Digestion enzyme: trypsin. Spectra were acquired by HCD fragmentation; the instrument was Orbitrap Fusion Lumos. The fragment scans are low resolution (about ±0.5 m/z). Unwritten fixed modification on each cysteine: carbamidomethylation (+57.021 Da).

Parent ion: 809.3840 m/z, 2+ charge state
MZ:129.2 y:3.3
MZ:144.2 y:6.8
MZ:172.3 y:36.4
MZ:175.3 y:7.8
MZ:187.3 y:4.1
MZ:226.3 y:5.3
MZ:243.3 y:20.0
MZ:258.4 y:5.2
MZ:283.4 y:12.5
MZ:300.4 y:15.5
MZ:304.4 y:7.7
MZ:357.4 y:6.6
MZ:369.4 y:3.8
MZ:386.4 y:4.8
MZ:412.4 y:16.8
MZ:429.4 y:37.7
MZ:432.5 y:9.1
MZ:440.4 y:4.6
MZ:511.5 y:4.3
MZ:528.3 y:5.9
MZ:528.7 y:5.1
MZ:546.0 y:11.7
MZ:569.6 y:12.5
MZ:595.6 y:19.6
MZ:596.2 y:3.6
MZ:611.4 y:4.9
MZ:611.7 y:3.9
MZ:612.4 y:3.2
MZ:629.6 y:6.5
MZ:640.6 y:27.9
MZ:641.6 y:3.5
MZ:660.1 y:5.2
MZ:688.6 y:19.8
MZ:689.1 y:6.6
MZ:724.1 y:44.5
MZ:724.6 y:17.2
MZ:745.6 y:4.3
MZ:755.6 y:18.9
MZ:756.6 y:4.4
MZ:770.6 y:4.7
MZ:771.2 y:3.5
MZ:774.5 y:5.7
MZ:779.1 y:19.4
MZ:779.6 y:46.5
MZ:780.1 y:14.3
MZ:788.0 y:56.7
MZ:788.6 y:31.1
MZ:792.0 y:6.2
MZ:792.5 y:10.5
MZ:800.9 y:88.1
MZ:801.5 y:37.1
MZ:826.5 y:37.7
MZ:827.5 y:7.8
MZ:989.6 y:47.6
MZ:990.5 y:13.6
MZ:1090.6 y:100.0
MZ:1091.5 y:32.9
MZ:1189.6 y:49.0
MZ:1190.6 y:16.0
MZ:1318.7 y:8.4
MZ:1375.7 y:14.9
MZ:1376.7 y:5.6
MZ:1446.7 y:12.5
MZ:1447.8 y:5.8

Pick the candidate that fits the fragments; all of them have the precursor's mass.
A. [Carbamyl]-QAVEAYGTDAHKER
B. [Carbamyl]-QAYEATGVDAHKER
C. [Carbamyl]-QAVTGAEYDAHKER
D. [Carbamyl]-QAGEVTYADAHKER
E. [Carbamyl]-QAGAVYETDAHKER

D

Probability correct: 85%
Peak labels:
  175.3 y1
  304.4 y2
  432.5 y3
  569.6 y4
  640.6 y5
  755.6 y6
  826.5 y7
  989.6 y8
  1090.6 y9
  546.0 y9 2+
  1189.6 y10
  595.6 y10 2+
  1318.7 y11
  660.1 y11 2+
  1375.7 y12
  688.6 y12 2+
  1446.7 y13
  724.1 y13 2+
  172.3 b1
  243.3 b2
  300.4 b3
  429.4 b4
  528.3 b5
  629.6 b6
  792.5 b7
  226.3 b2-NH3
  283.4 b3-NH3
  412.4 b4-NH3
  511.5 b5-NH3
  611.4 b6-H2O
  774.5 b7-H2O
  144.2 a1
  641.6 y5 iso1
  756.6 y6 iso1
  827.5 y7 iso1
  990.5 y8 iso1
  1091.5 y9 iso1
  1190.6 y10 iso1
  1376.7 y12 iso1
  1447.8 y13 iso1